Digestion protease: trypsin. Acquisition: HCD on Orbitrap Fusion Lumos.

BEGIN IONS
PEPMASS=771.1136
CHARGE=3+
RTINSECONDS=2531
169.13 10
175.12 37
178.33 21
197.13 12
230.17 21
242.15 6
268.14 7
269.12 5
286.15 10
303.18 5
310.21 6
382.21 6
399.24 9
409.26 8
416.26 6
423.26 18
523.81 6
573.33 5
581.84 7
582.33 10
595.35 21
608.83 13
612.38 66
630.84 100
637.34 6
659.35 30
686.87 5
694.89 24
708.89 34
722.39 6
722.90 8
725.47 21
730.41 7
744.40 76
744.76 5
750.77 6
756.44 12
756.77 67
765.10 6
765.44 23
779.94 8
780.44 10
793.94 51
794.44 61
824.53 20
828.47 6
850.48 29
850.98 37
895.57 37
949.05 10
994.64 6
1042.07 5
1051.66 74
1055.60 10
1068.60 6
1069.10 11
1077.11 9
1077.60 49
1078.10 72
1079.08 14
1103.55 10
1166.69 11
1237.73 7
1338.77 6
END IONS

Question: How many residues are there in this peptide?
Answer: 19 residues.

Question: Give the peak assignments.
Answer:
ion	m/z
int. PV-28	169.13
y1	175.12
int. PV	197.13
tag ion	230.17
int. LQ	242.15
y2-17	286.15
y2	303.18
int. VIP	310.21
y3-17	399.24
y3	416.26
b5^2	423.26
b8^2	573.33
y5-17	595.35
y5	612.38
b9^2	630.84
b10^2	659.35
b11^2	708.89
y6	725.47
b12^2	744.40
p-17^3	765.44
b13^2	793.94
b13^2 iso1	794.44
y7	824.53
b5-17	828.47
b14^2	850.48
b14^2 iso1	850.98
y8	895.57
y9	994.64
y10	1051.66
y11	1166.69
y12	1237.73
y13	1338.77

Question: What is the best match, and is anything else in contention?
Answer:
1) TTRK[TMT6plex]EQTADGVAVIPVLQR - 99%

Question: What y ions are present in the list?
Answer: y1, y2, y3, y5, y6, y7, y8, y9, y10, y11, y12 and y13.

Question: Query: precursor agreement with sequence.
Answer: The m/z calculates to 771.1147, so the error is -1.4 ppm.